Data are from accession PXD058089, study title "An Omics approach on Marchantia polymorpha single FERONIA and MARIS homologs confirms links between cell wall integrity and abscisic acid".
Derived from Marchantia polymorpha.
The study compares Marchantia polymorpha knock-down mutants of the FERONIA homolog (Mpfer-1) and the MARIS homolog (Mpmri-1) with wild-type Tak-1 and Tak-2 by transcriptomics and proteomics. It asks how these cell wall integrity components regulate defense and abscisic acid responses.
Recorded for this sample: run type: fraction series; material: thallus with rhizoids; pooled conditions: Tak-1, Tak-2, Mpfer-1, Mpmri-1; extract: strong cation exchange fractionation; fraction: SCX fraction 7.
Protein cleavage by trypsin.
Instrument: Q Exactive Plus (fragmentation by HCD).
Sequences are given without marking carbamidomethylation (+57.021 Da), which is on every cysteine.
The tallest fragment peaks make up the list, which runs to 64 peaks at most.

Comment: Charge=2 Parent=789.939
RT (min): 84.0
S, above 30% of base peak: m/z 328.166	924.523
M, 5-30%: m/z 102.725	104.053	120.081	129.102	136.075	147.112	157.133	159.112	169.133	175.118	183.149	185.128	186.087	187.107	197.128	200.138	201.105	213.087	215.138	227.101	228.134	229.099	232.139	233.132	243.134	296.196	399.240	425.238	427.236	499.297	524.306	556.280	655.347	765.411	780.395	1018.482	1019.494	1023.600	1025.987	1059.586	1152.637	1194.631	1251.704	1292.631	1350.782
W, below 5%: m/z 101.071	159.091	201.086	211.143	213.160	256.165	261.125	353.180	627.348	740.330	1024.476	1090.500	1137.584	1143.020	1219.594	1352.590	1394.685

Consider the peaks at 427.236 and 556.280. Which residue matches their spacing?
Observed 129.044, residue mass 129.043, matched to glutamate (E).

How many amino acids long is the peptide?
Residue count: 14.

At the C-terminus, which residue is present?
R = arginine.

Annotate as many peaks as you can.
175.118 y1 +R, 499.297 y4 +PNI, 924.523 y8, 1023.600 y9 +V, 1152.637 y10 +E, 1251.704 y11 +V, 1350.782 y12 +V, 229.099 b2 +MP, 328.166 b3 +V, 427.236 b4 +V, 556.280 b5 +E, 655.347 b6 +V, 201.105 a2, 399.240 a4, 627.348 a6, 169.133 int. PV-CO, 183.149 int. LP-CO, 197.128 int. PV, 200.138 int. NL-CO, 211.143 int. LP, 228.134 int. NL, 296.196 int. PVV, 425.238 int. PVVE, 524.306 int. PVVEV, 104.053 Imm-M

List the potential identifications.
MPVVEVPTNLPNIR
Conf.: confident, 99%

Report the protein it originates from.
Protein translocase subunit SecA (AXG93_2175s1140, A0A176W7D1), residues 491 to 504 (other genes whose proteins hold it: 1).

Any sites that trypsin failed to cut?
Missed sites: 0.

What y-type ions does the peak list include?
y1, y4, y8, y9, y10, y11 and y12.